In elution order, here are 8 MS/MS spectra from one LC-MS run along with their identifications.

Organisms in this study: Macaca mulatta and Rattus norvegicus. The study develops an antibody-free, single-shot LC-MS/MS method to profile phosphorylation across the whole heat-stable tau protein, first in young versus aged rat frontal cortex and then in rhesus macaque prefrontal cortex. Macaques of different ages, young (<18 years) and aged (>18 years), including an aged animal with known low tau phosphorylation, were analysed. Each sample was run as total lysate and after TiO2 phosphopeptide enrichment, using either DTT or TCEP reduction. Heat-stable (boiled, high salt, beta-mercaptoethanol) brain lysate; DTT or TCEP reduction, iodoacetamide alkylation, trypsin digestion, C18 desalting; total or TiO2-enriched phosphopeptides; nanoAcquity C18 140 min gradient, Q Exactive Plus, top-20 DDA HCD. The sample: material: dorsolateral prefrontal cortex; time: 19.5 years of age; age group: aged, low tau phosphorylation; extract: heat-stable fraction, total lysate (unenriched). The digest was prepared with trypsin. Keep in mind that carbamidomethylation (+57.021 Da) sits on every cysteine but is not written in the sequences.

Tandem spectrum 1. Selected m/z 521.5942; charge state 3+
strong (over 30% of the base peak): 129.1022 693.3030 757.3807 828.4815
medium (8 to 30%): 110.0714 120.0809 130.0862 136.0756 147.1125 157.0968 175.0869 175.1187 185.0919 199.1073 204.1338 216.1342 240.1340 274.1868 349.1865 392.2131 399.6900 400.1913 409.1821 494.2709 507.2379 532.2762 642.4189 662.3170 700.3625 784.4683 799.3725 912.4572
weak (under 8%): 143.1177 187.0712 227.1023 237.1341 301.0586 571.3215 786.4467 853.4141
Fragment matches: y1-H2O 129.10 | y1-NH3 130.09 | y1 147.11 | y2 204.13 | y4 392.21 | y5 507.24 | b5 571.32 | y7 693.30 | b6 700.36 | b7 757.38
Rank 1: LRETAEGLGEDSTGK (prob. 99%)
Mods: none
Monoisotopic mass: 1561.7584 Da
Mass error: +1.5 ppm
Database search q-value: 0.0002

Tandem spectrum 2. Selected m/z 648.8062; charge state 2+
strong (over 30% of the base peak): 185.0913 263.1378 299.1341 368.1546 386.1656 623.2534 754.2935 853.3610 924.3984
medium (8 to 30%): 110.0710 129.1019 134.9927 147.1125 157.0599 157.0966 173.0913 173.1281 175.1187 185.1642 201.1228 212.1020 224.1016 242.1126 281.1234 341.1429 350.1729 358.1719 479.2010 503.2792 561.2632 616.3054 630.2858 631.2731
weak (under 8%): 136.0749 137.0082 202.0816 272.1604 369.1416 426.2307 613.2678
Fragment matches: b2 173.09 | y1 175.12 | int. GSG 202.08 | b3-H2O 242.11 | int. SIA 272.16 | y7-NH3 2+ 369.14 | b5-H2O 426.23 | y4 479.20 | y6 623.25 | y7 754.29 | y8 853.36 | y9 924.40
Rank 1: ATSIAVMGSGSCR (prob. 99%)
Mods: only the fixed ones
Monoisotopic mass: 1295.5962 Da
Mass error: +1.3 ppm
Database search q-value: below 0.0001

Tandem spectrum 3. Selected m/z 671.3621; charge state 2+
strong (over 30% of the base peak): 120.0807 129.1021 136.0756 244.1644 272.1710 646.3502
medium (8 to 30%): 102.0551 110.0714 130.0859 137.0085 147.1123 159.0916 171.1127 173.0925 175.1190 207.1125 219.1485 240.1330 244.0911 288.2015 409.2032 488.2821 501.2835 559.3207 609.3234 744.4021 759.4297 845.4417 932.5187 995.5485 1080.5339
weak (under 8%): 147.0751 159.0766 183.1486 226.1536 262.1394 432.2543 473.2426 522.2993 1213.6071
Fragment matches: immonium E 102.06 | immonium F 120.08 | y1-H2O 129.10 | y1-NH3 130.09 | y1 147.11 | y2-H2O 226.15 | y2 244.16 | y8 995.55 | b9-H2O 1080.53 | y10 1213.61
Rank 1: KSMFTFVEKPK (prob. 90%)
Mods: none
Monoisotopic mass: 1340.7162 Da
Mass error: -4.9 ppm
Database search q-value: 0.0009

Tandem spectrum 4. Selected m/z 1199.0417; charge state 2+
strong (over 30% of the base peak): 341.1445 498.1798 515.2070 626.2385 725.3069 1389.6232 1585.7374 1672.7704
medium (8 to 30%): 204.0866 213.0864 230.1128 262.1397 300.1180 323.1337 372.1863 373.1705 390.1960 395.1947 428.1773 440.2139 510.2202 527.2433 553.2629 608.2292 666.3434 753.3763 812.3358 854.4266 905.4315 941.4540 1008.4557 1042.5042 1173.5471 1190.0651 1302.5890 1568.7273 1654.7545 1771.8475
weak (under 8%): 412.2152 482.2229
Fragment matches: int. PD 213.09 | y2 262.14 | int. SPD 300.12 | int. PDQ 341.14 | y3-H2O 372.19 | y3-NH3 373.17 | y3 390.20 | int. QVSP 412.22 | int. SPDQ 428.18 | int. PDQV 440.21 | b5 498.18 | int. PDQVS 527.24 | y4 553.26 | b6-H2O 608.23 | b6 626.24 | y5 666.34 | b7 725.31 | y6 753.38 | b8 812.34 | y7 854.43 | y8 941.45 | b10 1008.46 | y9 1042.50 | y10 1173.55 | y11 1302.59 | y12 1389.62 | y14-NH3 1568.73 | y14 1585.74 | y15-H2O 1654.75 | y15 1672.77 | y16 1771.85
Rank 1: (pyro)-QSSPDQVSPVSEMTSTSLYQDK (prob. 99%)
Mods: cyclisation to pyroglutamate on the N-terminus
Monoisotopic mass: 2396.0690 Da
Mass error: -0.0 ppm
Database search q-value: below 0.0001

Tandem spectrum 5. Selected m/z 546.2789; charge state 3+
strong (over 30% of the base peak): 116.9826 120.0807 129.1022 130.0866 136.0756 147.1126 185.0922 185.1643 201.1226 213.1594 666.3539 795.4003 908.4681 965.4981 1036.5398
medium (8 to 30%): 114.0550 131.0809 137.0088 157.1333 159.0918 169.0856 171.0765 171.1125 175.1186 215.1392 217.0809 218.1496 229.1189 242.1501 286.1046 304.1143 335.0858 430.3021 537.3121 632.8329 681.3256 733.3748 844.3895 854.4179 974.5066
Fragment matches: b1 114.06 | immonium F 120.08 | y1-H2O 129.10 | y1-NH3 130.09 | y1 147.11 | int. GL 171.11 | b2 185.09 | int. DI-CO 201.12 | int. TD 217.08 | int. DI 229.12 | int. IAG 242.15 | int. STD-H2O 286.10 | int. STD 304.11 | y4 537.31 | y11 2+ 632.83 | y5 666.35 | y6 795.40 | y7 908.47 | y8 965.50 | y9 1036.54
Rank 1: (ac)-AASTDIAGLEESFRK (prob. 99%)
Mods: acetylation on the N-terminus
Monoisotopic mass: 1635.8104 Da
Mass error: +2.7 ppm
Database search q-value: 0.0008

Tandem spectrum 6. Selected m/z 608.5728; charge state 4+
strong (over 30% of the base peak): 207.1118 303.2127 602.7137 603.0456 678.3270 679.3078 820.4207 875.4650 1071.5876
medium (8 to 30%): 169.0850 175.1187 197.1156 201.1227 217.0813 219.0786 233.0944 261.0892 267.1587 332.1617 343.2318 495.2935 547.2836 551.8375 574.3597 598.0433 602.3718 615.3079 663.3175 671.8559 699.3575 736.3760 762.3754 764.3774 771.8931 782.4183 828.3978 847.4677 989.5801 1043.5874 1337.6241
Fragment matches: y1 175.12 | a2 207.11 | y7 3+ 267.16 | y2 303.21 | int. SMI 332.16 | y15 3+ 547.28 | y12 2+ 671.86 | y13 2+ 736.38 | y14 2+ 771.89 | y7-NH3 782.42 | y15 2+ 820.42
Rank 1: AYSMILLPAEEEATLGARPDKR (prob. 90%)
Mods: none
Monoisotopic mass: 2430.2577 Da
Mass error: +1.8 ppm
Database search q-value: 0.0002

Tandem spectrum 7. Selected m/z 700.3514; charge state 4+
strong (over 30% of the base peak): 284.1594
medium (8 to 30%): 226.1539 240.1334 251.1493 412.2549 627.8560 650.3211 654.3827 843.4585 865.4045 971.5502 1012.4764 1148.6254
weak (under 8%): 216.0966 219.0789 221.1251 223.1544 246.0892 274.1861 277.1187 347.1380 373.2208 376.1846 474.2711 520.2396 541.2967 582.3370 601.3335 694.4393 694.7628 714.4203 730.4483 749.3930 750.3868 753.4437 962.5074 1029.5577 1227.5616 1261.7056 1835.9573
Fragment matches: y3 284.16 | int. MNT 347.14 | int. PKF 373.22 | int. FEV 376.18 | y4 412.25 | int. PTFK 474.27 | int. KFED 520.24 | y5 541.30 | int. PKFEV 601.33 | y11 2+ 627.86 | y6 654.38 | int. PKFEVI 714.42 | y7 753.44 | y9 1029.56
Rank 1: ADMNTFPTFKFEDPKFEVIEKPPA (prob. 90%)
Mods: none
Monoisotopic mass: 2797.3673 Da
Mass error: +3.3 ppm
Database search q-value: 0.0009

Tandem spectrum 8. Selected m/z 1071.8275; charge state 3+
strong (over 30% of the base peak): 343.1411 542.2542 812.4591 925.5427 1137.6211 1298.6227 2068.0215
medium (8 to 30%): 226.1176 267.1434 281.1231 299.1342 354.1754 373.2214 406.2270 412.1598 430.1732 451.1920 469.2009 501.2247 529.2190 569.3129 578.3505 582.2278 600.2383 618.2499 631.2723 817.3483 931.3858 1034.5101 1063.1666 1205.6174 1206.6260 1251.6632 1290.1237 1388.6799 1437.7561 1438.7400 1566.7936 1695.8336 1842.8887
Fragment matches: int. PQ 226.12 | int. SGPG 299.13 | int. PMN 343.14 | int. EWN-H2O 412.16 | int. EWN 430.17 | b6-H2O 469.20 | int. PMNW 529.22 | y10 2+ 569.31 | y5 578.35 | b7-H2O 600.24 | b7 618.25 | int. PQFEE 631.27 | y7 812.46 | int. PQFEEW 817.35 | y8 925.54 | y17 2+ 1034.51 | y10 1137.62 | y11 1251.66 | y21-NH3 2+ 1290.12 | y21 2+ 1298.62 | y12 1437.76 | y13 1566.79 | y14 1695.83 | y15 1842.89 | y17 2068.02
Rank 1: STSGPGMPMNWPQFEEWNPDLPHTTTKK (prob. 90%)
Mods: none
Monoisotopic mass: 3212.4696 Da
Mass error: -2.8 ppm
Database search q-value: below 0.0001
Species: Macaca mulatta